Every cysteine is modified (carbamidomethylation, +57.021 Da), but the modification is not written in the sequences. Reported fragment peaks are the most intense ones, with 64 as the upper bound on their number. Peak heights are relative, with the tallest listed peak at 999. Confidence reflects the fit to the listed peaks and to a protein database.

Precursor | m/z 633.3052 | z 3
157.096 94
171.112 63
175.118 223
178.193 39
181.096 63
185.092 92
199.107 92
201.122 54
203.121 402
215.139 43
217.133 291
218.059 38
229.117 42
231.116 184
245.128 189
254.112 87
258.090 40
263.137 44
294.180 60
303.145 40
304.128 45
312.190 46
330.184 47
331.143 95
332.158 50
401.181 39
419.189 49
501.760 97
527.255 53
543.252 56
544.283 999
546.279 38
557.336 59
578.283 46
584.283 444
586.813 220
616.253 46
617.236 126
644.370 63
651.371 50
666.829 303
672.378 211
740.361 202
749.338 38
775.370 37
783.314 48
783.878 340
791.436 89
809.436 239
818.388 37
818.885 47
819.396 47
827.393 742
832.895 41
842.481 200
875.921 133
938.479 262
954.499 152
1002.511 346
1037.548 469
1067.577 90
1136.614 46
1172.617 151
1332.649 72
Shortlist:
* FPSSFCGICGLKPTGNR - almost certain
Mods: only the fixed ones | Chemical formula: C82H128N24O24S2 | Monoisotopic mass: 1896.8975 Da | Mass error: -1.9 ppm | Share of listed intensity explained: 66% | Bonds covered: 12 of 16 | Organism: Homo sapiens | Order not fixed by the main ion series: G10-L11, P13-N16
Fragment ions:
157.096 94 int(PS-CO)
171.112 63 int(GI)
175.118 223 y1
178.193 39 unknown
181.096 63 int(PT-H2O)
185.092 92 int(PS)
199.107 92 int(PT)
201.122 54 unknown
203.121 402 unknown
215.139 43 unknown
217.133 291 a2
218.059 38 int(CG)
229.117 42 unknown
231.116 184 unknown
245.128 189 b2
254.112 87 unknown
258.090 40 unknown
263.137 44 unknown
294.180 60 unknown
303.145 40 unknown
304.128 45 unknown
312.190 46 unknown
330.184 47 unknown
331.143 95 int(CGI)
332.158 50 b3
401.181 39 b4-H2O
419.189 49 b4
501.760 97 y9 2+
527.255 53 y5-NH3
543.252 56 unknown
544.283 999 y5
546.279 38 unknown
557.336 59 unknown
578.283 46 unknown
584.283 444 y16 3+
586.813 220 y11 2+
616.253 46 unknown
617.236 126 unknown
644.370 63 unknown
651.371 50 unknown
666.829 303 y12 2+
672.378 211 y6
740.361 202 y13 2+
749.338 38 unknown
775.370 37 y14-NH3 2+
783.314 48 b7
783.878 340 y14 2+
791.436 89 unknown
809.436 239 unknown
818.388 37 y15-H2O 2+
818.885 47 y15-NH3 2+
819.396 47 unknown
827.393 742 y15 2+
832.895 41 unknown
842.481 200 y8
875.921 133 y16 2+
938.479 262 unknown
954.499 152 unknown
1002.511 346 y9
1037.548 469 unknown
1067.577 90 unknown
1136.614 46 unknown
1172.617 151 y11
1332.649 72 y12

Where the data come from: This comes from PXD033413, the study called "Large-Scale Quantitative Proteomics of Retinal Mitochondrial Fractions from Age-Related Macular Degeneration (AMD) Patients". The sample was taken from Homo sapiens. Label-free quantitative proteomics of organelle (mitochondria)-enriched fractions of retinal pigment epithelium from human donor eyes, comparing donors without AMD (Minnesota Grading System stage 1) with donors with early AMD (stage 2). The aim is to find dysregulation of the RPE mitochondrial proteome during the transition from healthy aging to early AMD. The sample: material: retinal pigment epithelium, organelle-enriched fraction; clinical group: early AMD (Minnesota Grading System stage 2). Protease for the digest: trypsin. Mass spectrometer: Orbitrap Fusion Lumos.